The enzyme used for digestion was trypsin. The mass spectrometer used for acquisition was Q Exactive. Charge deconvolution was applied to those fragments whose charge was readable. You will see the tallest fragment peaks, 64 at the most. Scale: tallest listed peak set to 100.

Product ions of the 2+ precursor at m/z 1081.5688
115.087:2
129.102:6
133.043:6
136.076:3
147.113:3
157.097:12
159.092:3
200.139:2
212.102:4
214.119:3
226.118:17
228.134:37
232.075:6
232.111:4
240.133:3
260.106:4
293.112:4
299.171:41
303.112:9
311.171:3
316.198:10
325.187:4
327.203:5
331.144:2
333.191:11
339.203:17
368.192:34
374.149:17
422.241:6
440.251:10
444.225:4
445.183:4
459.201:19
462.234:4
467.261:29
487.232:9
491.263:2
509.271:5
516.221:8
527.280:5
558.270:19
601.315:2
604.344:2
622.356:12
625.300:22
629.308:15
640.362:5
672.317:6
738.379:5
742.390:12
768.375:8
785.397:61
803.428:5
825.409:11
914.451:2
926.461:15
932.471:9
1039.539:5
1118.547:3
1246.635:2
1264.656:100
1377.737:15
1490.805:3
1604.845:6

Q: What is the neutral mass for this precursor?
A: The calculation (m/z − 1.00728) × 2 returns 2161.123 Da.

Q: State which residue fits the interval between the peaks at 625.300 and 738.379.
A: Here the gap is 113.079, a match for leucine or isoleucine (L/I) with its residue mass of 113.084.

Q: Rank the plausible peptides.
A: (carb)-LAAC(cam)VNLIPQITSIYEWK
Probability correct: 90%

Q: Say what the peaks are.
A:
| m/z | ion |
|---|---|
| 129.102 | a1 |
| 133.043 | imm(C(cam)) |
| 136.076 | imm(Y) |
| 147.113 | y1 |
| 157.097 | b1 |
| 159.092 | imm(W) |
| 200.139 | a2 |
| 214.119 | int VN |
| 226.118 | int PQ |
| 228.134 | b2 |
| 232.075 | int AC(cam) |
| 232.111 | int C(cam)V-CO |
| 260.106 | int C(cam)V |
| 293.112 | int YE |
| 299.171 | b3 |
| 303.112 | int AAC(cam) |
| 327.203 | int VNL |
| 331.144 | int AC(cam)V |
| 333.191 | y2 |
| 339.203 | int IPQ |
| 374.149 | int C(cam)VN |
| 440.251 | int PQIT |
| 444.225 | y3-H2O |
| 445.183 | int AC(cam)VN |
| 459.201 | b4 |
| 462.234 | y3 |
| 487.232 | int C(cam)VNL |
| 527.280 | int PQITS |
| 558.270 | b5 |
| 625.300 | y4 |
| 640.362 | int PQITSI |
| 672.317 | b6 |
| 738.379 | y5 |
| 768.375 | b7-NH3 |
| 785.397 | b7 |
| 825.409 | y6 |
| 926.461 | y7 |
| 1039.539 | y8 |
| 1246.635 | y10-H2O |
| 1264.656 | y10 |
| 1377.737 | y11 |

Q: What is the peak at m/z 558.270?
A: m/z 558.270 is identified as b5, representing the first 5 residues (LAACV), charge 1+.

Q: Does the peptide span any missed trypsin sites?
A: There are none.

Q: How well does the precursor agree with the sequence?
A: Theoretical m/z 1081.5694; mass error -0.5 ppm.

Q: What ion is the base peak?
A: Assignment for m/z 1264.656: y10, i.e. the last 10 residues (PQITSIYEWK), charge 1+.